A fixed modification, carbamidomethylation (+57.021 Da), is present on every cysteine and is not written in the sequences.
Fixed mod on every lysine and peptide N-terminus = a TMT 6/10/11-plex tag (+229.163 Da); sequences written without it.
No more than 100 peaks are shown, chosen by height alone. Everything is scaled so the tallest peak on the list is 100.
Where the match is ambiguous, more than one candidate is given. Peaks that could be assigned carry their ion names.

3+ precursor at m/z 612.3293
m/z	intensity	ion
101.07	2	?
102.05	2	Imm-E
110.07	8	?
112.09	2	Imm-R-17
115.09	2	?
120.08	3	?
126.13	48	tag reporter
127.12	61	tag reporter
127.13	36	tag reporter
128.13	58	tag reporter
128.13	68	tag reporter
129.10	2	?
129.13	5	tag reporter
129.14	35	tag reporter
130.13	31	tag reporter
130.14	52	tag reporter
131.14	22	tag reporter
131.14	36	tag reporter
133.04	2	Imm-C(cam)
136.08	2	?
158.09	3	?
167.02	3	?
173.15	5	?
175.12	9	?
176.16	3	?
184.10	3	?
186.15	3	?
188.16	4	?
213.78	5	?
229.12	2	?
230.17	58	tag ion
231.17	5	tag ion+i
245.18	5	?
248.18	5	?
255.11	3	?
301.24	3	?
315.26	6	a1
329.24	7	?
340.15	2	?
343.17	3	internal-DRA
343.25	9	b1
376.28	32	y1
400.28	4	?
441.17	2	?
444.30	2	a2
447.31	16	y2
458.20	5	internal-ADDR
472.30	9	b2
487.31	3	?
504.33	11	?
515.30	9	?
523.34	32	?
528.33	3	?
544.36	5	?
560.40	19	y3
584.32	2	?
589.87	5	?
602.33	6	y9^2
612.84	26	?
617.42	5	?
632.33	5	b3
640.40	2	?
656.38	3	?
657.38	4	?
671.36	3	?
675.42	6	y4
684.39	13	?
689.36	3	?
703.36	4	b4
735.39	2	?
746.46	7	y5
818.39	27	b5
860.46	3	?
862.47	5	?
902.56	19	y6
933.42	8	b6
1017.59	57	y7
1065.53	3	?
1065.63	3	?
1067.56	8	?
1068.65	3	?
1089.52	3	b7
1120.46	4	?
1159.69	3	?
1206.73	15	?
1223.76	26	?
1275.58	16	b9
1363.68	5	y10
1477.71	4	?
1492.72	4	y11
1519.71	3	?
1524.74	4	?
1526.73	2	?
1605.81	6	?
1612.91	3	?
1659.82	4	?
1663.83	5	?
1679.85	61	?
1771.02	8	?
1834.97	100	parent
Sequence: LECADDRADLAK
Estimated confidence: confident, 99%
PTMs: only the fixed ones; Chemical formula: C71[13C]8H133N19[15N]2O26S; Calculated monoisotopic mass: 1833.9660 Da; Precursor mass error: +0.0 ppm; Intensity explained: 69%; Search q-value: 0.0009; Neutral mass: 1833.966 Da; Peptide ends: one end was not made by the enzyme

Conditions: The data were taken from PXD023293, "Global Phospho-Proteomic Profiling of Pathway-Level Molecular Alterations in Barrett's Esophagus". Species of origin: Homo sapiens. Experimental condition: material: esophageal biopsy; multiplexed: Barrett's esophagus, paired adjacent normal and non-Barrett's control biopsies. The protease used was trypsin. Instrument of acquisition: Q Exactive HF-X. These are deconvoluted peaks, so an ion of higher charge, the precursor included, can appear at its 1+ m/z.